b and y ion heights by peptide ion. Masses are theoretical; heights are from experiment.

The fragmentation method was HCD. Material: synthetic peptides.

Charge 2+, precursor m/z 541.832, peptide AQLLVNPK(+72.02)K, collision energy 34
147.113 15 y1
200.103 91 b2
313.187 35 b3
347.229 9 y2
426.271 7 b4
444.282 100 y3
558.325 37 y4
657.393 35 y5
770.477 40 y6
883.561 55 y7

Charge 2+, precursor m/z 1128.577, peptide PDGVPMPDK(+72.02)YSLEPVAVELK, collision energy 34
147.113 12 y1
213.087 38 b2
260.197 20 y2
270.108 100 b3
369.177 30 b4
389.239 14 y3
466.230 9 b5
488.308 12 y4
559.345 16 y5
597.270 11 b6
755.466 56 y7
830.446 8 y14++
884.509 13 y8
944.492 3 y16++
997.593 7 y9
1009.466 3 b9
1084.625 28 y10
1247.688 14 y11
1447.804 6 y12
1501.688 5 b13
1562.831 3 y13
1659.884 16 y14
1887.977 7 y16

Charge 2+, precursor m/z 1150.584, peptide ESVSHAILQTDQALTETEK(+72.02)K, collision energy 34
147.113 8 y1
347.229 70 y2
476.271 17 y3
540.241 29 b5
577.319 32 y4
611.278 100 b6
706.362 41 y5
724.362 67 b7
807.409 46 y6
837.446 30 b8
920.494 26 y7
965.505 14 b9
991.531 20 y8
993.013 11 y17++
1119.589 13 y9
1181.580 17 b11
1234.616 17 y10
1309.638 9 b12
1335.664 35 y11
1380.675 9 b13
1463.722 22 y12
1493.759 14 b14
1576.807 65 y13
1689.891 31 y14
1760.928 15 y15
1953.940 9 b18

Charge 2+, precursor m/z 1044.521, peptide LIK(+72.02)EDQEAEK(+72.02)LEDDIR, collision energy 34
175.119 63 y1
227.175 8 b2
288.203 100 y2
403.230 24 y3
427.292 40 b3
518.257 21 y4
556.334 8 b4
647.299 35 y5
760.384 37 y6
960.500 43 y7
1089.542 35 y8
1160.579 73 y9
1289.622 37 y10
1417.681 27 y11
1532.708 43 y12
1661.750 33 y13
1861.866 17 y14

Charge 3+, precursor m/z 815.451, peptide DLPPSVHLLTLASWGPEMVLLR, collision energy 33
175.119 19 y1
229.118 9 b2
288.203 7 y2
326.171 3 b3
401.287 9 y3
429.249 16 y7++
457.760 2 y8++
500.355 10 y4
537.303 2 b10++
550.800 1 y9++
609.324 1 b6
629.364 25 b12++
631.396 17 y5
746.383 3 b7
760.439 10 y6
857.491 63 y7
859.467 9 b8
914.513 100 y8
972.551 6 b9
1060.090 1 y19++
1073.599 7 b10
1100.592 27 y9
1108.617 10 y20++
1186.683 5 b11
1187.624 25 y10
1344.752 5 b13
1371.745 3 y12
1472.793 5 y13
1585.877 3 y14
1587.853 2 b15
1698.961 1 y15